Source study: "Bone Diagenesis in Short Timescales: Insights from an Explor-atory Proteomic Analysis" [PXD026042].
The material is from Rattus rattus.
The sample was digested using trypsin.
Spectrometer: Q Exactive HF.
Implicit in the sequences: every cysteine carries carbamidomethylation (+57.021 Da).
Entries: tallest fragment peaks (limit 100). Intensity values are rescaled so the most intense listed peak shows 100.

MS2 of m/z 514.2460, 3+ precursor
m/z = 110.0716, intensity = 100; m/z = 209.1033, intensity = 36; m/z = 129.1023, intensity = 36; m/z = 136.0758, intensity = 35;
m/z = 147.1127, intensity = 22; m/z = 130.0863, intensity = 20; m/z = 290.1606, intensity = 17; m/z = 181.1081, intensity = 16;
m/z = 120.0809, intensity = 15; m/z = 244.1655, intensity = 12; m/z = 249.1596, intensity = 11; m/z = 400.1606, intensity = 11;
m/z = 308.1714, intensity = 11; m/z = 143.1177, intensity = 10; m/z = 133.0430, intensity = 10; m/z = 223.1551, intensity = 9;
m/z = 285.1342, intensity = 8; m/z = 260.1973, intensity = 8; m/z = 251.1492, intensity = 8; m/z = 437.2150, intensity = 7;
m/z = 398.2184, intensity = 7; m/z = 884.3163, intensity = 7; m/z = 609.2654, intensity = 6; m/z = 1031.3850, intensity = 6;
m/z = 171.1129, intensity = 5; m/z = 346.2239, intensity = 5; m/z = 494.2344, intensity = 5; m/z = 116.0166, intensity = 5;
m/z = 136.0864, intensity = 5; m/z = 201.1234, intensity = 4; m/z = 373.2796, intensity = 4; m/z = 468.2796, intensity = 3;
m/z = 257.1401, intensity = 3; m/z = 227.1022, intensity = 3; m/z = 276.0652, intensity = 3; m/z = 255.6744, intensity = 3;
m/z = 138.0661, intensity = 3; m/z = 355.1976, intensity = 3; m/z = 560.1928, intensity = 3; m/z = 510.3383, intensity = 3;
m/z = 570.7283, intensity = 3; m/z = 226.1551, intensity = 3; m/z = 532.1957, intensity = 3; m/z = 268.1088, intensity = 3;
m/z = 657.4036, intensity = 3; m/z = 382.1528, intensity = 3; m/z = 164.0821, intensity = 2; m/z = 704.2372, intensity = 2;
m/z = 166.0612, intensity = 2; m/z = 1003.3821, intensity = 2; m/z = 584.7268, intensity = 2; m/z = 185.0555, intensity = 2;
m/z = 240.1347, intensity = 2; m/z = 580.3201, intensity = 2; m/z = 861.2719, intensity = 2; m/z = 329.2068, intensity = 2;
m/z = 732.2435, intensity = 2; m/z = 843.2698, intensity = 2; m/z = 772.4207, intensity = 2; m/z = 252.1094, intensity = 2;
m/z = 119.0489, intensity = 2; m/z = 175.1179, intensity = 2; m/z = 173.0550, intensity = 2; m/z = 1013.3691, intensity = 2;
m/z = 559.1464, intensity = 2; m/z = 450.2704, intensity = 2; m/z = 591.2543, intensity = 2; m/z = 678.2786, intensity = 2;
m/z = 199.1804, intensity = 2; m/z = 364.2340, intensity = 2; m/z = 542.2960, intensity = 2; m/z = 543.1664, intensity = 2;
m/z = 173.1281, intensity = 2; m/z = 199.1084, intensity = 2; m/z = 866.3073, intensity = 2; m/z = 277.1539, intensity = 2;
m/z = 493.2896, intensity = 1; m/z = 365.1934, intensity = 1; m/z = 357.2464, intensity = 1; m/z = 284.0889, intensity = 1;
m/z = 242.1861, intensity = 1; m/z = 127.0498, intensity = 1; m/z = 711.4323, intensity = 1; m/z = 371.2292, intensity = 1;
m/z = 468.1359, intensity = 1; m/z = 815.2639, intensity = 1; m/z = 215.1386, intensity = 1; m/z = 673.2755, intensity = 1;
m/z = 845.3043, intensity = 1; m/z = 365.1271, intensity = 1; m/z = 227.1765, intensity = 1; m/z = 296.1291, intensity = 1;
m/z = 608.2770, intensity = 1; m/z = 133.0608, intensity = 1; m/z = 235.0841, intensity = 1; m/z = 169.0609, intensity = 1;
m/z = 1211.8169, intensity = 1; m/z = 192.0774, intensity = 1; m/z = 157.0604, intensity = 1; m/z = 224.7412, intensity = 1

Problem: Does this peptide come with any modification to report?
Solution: No, none.

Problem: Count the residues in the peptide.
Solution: The peptide is 13 residues long.

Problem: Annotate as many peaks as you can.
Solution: 110.0716 (H immonium) | 120.0809 (F immonium) | 129.1023 (y(1)-H2O) | 130.0863 (y(1)-NH3) | 133.0430 (C(cam) immonium) | 143.1177 (internal-AV-CO) | 147.1127 (y(1)) | 171.1129 (internal-AV) | 173.0550 (internal-GD) | 181.1081 (a(2)) | 199.1804 (internal-IL-CO) | 209.1033 (b(2)) | 223.1551 (internal-HI-CO) | 227.1765 (internal-IL) | 242.1861 (y(2)-H2O) | 251.1492 (internal-HI) | 255.6744 (y(4)^2) | 257.1401 (internal-FH-CO) | 260.1973 (y(2)) | 276.0652 (internal-DC) | 285.1342 (internal-FH) | 290.1606 (b(3)-H2O) | 296.1291 (b(6)-H2O^2) | 308.1714 (b(3)) | 329.2068 (y(5)^2) | 364.2340 (internal-HIL) | 373.2796 (y(3)) | 398.2184 (internal-FHI) | 400.1606 (internal-DFH) | 437.2150 (b(4)) | 494.2344 (b(5)) | 510.3383 (y(4)) | 560.1928 (internal-CDFH) | 584.7268 (b(10)^2) | 591.2543 (b(6)-H2O) | 608.2770 (y(10)-H2O^2) | 609.2654 (b(6)) | 657.4036 (y(5)) | 866.3073 (b(8)-H2O) | 884.3163 (b(8)) | 1013.3691 (b(9)-H2O) | 1031.3850 (b(9))

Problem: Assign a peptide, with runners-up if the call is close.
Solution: HAVEGDCDFHILK (confidence 99%)

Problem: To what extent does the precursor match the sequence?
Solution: The calculated value is m/z 514.2453, and the resulting error is +1.4 ppm.